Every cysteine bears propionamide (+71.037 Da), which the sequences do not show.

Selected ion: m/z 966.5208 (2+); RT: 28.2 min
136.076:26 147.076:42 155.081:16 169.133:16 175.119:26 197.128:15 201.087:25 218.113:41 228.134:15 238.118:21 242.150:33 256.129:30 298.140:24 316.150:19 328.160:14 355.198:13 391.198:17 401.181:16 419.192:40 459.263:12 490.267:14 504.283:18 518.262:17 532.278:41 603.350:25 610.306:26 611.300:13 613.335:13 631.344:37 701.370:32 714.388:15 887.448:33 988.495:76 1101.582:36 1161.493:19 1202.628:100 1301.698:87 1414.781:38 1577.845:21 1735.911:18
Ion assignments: immonium Y = 136.076; int(PG) = 155.081; a2 = 169.133; y1 = 175.119; b2 = 197.128; int(NI) = 228.134; int(PGT-H2O) = 238.118; int(PGT) = 256.129; b4 = 355.198; int(PGTY) = 419.192; y4 = 459.263; a5 = 490.267; b5 = 518.262; int(PGTYI) = 532.278; a6 = 603.350; b6-H2O = 613.335; b6 = 631.344; y7 = 701.370; y8 = 887.448; y9 = 988.495; y10 = 1101.582; y11 = 1202.628; y12 = 1301.698; y13 = 1414.781; y14 = 1577.845; y16 = 1735.911
Interpretation: VPGTYIVTITWGGQNIGR [secure]
Mods: none
Formula: C88H138N24O25
Theoretical neutral mass: 1931.0265 Da
Intensity explained: 72%
Bond coverage: 11 of 17
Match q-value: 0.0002
Organism: Homo sapiens
Measured neutral mass: 1931.027 Da
Specificity: one end was not made by the enzyme

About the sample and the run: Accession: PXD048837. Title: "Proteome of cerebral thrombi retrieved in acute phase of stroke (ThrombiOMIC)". The sample was sourced from Homo sapiens. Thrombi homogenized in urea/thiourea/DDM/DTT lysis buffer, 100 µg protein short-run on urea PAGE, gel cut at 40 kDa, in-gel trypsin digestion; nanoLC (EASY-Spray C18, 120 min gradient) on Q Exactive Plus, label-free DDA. Sample conditions: material: cerebral thrombus; clinical group: acute ischemic stroke with large vessel occlusion; treatment: mechanical thrombectomy; extract: gel portion 130-40 kDa, in-gel tryptic digest. Protease for the digest: trypsin. MS2 fragmentation method: HCD.